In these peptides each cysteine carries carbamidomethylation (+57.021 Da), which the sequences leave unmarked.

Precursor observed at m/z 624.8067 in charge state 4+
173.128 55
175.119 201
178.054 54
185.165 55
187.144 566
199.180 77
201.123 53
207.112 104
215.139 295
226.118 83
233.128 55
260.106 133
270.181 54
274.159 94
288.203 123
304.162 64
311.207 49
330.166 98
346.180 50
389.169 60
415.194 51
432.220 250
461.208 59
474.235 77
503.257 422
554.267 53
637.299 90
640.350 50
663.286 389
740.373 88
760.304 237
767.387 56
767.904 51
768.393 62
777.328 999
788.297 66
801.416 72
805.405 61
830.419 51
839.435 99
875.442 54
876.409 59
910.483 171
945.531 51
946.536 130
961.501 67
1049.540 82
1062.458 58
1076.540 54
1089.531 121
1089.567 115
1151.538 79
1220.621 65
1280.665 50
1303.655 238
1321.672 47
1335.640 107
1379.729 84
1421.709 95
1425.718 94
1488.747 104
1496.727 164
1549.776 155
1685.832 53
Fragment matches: y1 +R 175.119, y2 +E 304.162, y3 +Q 432.220, y4 +A 503.257, y5 +C 663.286, y6 +N 777.328, y6++ 389.169, y7 +V 876.409, y9 +DA 1062.458, b2 +TL 215.139, b3 +M 346.180, b4 +Q 474.235, b5 +Y 637.299, b9 1089.567, b10 +M 1220.621, b11 +T 1321.672, b13 +ID 1549.776, y3-NH3 415.194, y6-NH3 760.304, b11-H2O 1303.655, a2 187.144, int MQ 260.106, int TID 330.166, int MTID 461.208
What it could be:
* TLMQYKPVQMTIDAVNCAQER (confidence 99%)
PTMs: only the fixed ones; Monoisotopic mass: 2495.1971 Da; Precursor mass error: +0.2 ppm; Protein: Perilipin (NEMVEDRAFT_v1g237612, A7SZB9); Position in protein: 218-238; Order taken from the database: T1-L2, K6-Q9

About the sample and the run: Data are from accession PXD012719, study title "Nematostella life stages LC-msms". Species: Nematostella vectensis. Proteolysis: trypsin. Acquired on Q Exactive. Processing: isotope clusters collapsed and converted to charge 1; other peaks left as measured.